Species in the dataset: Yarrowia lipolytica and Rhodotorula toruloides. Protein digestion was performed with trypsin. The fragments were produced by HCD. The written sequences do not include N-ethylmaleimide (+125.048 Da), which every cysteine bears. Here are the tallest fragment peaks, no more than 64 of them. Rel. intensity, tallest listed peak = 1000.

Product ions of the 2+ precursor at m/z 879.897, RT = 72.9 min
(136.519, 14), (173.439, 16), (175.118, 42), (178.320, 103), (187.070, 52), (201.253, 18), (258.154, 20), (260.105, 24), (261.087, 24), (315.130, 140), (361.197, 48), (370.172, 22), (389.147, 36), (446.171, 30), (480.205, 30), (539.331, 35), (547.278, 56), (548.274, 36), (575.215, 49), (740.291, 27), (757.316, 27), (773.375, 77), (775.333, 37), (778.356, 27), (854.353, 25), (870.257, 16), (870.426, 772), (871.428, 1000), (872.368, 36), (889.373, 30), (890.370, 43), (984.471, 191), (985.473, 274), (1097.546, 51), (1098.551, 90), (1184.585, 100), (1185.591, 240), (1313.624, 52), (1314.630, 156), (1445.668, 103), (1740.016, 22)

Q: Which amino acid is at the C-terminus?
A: Residue: arginine (R).

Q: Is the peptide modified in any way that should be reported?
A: No, nothing to report.

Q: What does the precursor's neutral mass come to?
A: Evaluating 2 × (m/z − 1.00728) gives 1757.779 Da.

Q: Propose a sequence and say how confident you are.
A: GEQMESLNPPEWWR [0.99]

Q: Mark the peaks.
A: y1 175.118, y2 361.197, y3 547.278, y5 773.375, y6 870.426, y7 984.471, y8 1097.546, y9 1184.585, y10 1313.624, b2 187.070, b3 315.130, b4 446.171, b5 575.215, b7 775.333, b8 889.373, y12-NH3++ 778.356, b7-H2O 757.316, QM internal 260.105, EQM internal 389.147

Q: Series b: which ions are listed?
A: b2, b3, b4, b5, b7 and b8.

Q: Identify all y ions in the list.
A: y1, y2, y3, y5, y6, y7, y8, y9 and y10.